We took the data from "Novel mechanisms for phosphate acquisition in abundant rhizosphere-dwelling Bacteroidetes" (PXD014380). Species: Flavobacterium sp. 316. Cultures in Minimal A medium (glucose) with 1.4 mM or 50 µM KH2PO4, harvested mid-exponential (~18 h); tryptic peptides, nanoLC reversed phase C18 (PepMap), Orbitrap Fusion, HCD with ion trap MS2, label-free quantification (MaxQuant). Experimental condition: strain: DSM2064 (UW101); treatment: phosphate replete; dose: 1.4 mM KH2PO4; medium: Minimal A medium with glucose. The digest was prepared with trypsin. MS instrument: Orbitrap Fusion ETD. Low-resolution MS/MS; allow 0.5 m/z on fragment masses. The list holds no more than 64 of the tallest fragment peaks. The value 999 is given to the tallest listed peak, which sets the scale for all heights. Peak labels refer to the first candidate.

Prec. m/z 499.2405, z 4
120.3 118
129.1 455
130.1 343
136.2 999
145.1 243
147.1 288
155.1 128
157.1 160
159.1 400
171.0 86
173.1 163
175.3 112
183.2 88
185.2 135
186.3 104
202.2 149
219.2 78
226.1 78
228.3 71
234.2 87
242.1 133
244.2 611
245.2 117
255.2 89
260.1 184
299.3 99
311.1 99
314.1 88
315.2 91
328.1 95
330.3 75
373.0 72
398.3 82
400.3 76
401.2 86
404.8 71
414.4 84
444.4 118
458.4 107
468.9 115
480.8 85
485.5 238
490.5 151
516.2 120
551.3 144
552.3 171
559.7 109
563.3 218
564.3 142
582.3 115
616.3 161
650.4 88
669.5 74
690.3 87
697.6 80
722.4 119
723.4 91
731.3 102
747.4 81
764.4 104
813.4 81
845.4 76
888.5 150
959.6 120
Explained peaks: y1+ at 147.1, y7+ at 888.5, y8+ at 959.6, y11++ at 616.3, b2+ at 173.1, b3+ at 260.1, y1-H2O+ at 129.1, b2-H2O+ at 155.1, b3-H2O+ at 242.1, b6-H2O+ at 582.3, a2+ at 145.1, immonium Y at 136.2, immonium W at 159.1
Possible sequences:
- TASPGWYNSAAFEKEAHK - 0.99
Modifications: none
Formula: C90H128N24O28
Calculated monoisotopic mass: 1992.9330 Da
Precursor error: -0.0 ppm
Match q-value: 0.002
Protein match: Enoyl-[acyl-carrier-protein] reductase [NADH] (fabV, A0AAC9D6F0)
Measured neutral mass: 1992.933 Da